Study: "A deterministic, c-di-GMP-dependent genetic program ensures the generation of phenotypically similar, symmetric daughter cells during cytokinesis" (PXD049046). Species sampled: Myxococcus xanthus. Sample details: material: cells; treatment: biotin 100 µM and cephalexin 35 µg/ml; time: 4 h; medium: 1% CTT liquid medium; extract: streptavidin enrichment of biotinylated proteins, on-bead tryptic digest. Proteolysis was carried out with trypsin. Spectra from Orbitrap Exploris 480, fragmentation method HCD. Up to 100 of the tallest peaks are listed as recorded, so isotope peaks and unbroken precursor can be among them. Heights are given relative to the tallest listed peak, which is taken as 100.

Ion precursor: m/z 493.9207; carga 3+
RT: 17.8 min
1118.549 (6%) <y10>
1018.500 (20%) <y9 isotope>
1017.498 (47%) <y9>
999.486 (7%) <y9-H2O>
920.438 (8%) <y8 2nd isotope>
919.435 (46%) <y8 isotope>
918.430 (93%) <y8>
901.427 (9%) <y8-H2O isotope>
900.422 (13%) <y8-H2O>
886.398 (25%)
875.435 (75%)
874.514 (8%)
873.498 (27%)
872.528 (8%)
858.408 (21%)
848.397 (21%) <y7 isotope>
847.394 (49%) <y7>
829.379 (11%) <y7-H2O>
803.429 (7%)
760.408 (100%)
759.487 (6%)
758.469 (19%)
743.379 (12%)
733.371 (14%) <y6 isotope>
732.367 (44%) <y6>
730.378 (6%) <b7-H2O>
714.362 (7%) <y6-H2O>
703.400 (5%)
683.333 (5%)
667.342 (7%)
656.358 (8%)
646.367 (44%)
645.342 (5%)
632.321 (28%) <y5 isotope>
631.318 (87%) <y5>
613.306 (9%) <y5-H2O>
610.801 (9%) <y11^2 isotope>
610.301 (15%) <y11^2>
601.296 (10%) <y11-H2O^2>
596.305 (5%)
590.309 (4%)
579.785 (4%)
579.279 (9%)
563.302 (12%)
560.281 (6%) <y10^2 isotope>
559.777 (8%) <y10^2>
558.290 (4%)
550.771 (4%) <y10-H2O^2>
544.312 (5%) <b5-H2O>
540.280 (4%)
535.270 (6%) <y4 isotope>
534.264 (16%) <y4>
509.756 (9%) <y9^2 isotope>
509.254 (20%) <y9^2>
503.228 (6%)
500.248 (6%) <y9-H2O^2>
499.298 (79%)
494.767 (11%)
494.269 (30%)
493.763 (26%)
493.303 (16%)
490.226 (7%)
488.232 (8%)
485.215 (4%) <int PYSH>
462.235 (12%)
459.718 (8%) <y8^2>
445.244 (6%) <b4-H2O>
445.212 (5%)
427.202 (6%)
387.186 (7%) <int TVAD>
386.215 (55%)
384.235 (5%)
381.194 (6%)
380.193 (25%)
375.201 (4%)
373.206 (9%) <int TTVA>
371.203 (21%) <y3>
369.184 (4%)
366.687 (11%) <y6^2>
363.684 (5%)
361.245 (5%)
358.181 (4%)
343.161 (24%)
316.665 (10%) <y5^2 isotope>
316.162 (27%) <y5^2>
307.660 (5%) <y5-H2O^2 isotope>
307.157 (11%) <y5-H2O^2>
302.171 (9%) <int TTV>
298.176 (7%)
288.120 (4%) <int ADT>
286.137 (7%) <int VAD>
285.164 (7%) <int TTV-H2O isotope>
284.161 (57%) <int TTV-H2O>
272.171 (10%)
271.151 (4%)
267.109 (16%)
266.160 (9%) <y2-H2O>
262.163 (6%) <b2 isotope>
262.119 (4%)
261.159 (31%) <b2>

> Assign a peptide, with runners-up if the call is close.
FITTVADTPYSHK - secure, 99%

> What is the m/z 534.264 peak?
Ion y4 is the peak at m/z 534.264: the last 4 residues (YSHK), charge 1+.